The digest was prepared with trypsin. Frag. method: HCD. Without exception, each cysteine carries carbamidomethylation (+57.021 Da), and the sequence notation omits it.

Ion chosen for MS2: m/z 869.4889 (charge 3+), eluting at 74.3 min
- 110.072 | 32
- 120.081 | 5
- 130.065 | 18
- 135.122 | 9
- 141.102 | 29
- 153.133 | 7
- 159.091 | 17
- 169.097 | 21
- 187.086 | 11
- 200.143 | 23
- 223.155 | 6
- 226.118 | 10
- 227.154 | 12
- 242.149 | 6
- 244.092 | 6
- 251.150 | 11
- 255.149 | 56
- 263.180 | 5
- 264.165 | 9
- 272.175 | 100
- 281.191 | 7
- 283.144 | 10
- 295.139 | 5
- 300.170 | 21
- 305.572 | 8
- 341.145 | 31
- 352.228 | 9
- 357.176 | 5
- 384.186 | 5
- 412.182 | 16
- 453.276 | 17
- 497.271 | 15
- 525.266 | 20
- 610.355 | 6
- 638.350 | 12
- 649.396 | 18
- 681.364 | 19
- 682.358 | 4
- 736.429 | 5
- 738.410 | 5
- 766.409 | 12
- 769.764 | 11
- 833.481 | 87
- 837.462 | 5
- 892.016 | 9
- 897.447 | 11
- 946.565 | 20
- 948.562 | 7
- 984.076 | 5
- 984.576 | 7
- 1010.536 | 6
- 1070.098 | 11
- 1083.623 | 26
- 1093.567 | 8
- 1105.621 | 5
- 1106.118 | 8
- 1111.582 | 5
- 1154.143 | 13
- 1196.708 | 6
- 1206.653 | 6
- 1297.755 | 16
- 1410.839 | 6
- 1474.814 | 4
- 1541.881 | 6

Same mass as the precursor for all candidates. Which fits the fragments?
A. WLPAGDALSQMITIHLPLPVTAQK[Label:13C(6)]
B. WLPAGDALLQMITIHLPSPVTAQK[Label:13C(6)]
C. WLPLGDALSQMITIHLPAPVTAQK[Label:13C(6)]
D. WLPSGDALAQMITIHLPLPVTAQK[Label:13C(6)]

The answer is B.

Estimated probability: 99%
Matched peaks: 110.072: H immonium, 135.122: y(1)-H2O, 141.102: internal PA-CO, 153.133: y(1), 159.091: W immonium, 169.097: internal PA, 223.155: internal IH-CO, 226.118: internal PAG, 242.149: internal LQ, 244.092: internal AGD, 251.150: internal IH, 263.180: y(2)-H2O, 264.165: y(2)-NH3, 272.175: a(2), 281.191: y(2), 300.170: b(2), 341.145: internal PAGD, 352.228: y(3), 357.176: internal GDAL, 412.182: internal PAGDA, 453.276: y(4), 497.271: internal PVTAQ, 525.266: internal PAGDAL, 649.396: y(6), 736.429: y(7), 769.764: y(22)+++, 833.481: y(8), 892.016: y(16)++, 946.565: y(9), 948.562: y(17)++, 984.076: y(18)++, 984.576: y(18)++ M+1, 1070.098: y(20)++, 1083.623: y(10), 1105.621: y(21)++, 1106.118: y(21)++ M+1, 1154.143: y(22)++, 1196.708: y(11), 1297.755: y(12), 1410.839: y(13), 1541.881: y(14)